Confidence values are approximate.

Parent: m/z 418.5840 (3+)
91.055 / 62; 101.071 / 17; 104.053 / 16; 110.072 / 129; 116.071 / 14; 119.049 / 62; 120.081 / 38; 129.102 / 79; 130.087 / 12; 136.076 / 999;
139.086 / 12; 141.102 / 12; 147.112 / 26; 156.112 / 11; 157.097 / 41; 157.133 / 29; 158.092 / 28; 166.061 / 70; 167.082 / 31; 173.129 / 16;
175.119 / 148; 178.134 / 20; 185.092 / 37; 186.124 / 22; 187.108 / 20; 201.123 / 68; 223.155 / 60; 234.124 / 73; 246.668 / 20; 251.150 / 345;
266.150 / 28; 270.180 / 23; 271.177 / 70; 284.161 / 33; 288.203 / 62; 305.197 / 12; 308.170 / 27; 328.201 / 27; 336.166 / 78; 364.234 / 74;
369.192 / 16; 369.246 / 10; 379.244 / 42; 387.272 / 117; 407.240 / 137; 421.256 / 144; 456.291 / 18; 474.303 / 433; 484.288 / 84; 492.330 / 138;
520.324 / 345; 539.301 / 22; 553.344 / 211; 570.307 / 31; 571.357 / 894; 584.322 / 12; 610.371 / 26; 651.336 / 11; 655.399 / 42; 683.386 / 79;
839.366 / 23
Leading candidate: IHIGVYPSVLR [99%]
Elemental formula: C59H96N16O14; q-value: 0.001; Source protein: Tripeptidyl-peptidase 1 (NEMVEDRAFT_v1g242624, A7S3J9); Observed mass: 1252.730 Da; Order taken from the database: I1-H2
Ions assigned: 110.07 [imm. H], 129.10 [int(GV-CO)], 136.08 [imm. Y], 157.10 [int(GV)], 158.09 [y1-NH3], 167.08 [int(PS-H2O)], 175.12 [y1], 185.09 [int(PS)], 187.11 [int(SV)], 223.16 [a2], 251.15 [b2], 266.15 [int(PSV-H2O)], 270.18 [int(IGV)], 271.18 [y2-NH3], 284.16 [int(PSV)], 288.20 [y2], 308.17 [int(HIG)], 364.23 [b3], 387.27 [y3], 407.24 [int(HIGV)], 421.26 [b4], 456.29 [y4-H2O], 474.30 [y4], 492.33 [a5], 520.32 [b5], 553.34 [y5-H2O], 571.36 [y5], 683.39 [b6]

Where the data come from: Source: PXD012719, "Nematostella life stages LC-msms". The sample analysed here came from Nematostella vectensis. The protease here was trypsin. Acquisition was done on Q Exactive. Processing: isotope clusters collapsed and converted to charge 1; other peaks left as measured.